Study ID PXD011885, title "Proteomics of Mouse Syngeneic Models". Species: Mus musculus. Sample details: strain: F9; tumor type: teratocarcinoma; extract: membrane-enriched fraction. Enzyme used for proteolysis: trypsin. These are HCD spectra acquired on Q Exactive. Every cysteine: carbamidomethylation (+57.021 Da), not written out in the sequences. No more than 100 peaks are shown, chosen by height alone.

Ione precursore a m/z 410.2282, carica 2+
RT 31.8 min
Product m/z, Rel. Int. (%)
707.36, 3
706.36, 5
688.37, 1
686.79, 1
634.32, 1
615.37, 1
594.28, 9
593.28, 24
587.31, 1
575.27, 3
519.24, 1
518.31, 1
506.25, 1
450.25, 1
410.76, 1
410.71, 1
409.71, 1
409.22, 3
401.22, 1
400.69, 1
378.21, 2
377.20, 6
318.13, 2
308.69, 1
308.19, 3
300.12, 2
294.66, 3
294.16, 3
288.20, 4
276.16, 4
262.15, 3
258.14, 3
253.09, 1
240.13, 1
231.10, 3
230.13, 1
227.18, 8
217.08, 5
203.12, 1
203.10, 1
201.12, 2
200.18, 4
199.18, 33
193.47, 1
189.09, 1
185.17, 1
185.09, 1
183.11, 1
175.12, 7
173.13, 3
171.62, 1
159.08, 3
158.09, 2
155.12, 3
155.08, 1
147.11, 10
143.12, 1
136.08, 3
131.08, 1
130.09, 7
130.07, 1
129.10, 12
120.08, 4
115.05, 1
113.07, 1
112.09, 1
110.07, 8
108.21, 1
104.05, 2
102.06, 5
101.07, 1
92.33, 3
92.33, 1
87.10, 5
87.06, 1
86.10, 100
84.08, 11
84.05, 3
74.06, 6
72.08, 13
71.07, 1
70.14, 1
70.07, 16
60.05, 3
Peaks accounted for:
147.11,y1 +K
276.16,y2 +E
377.20,y3 +T
506.25,y4 +E
593.28,y5 +S
706.36,y6 +L
227.18,b2 +LL
129.10,y1-H2O
130.09,y1-NH3
258.14,y2-H2O
575.27,y5-H2O
199.18,a2
401.22,parent-H2O(2+)
173.13,internal LS-CO
183.11,internal LS-H2O
189.09,internal SE-CO
201.12,internal LS
203.10,internal ET-CO
217.08,internal SE
231.10,internal ET
300.12,internal SET-H2O
318.13,internal SET
60.05,immonium S
74.06,immonium T
84.05,immonium E-H2O
84.08,immonium K-NH3
86.10,immonium L/I
102.06,immonium E
87.10,immonium L/I M+1
200.18,a2 M+1
594.28,y5 M+1
707.36,y6 M+1
Peptide call: LLSETEK 99%
PTMs: none | Theoretical neutral mass: 818.4385 Da | Precursor error: +4.0 ppm | Explained intensity: 71% | Bonds covered: 6 of 6 | Neutral mass: 818.442 Da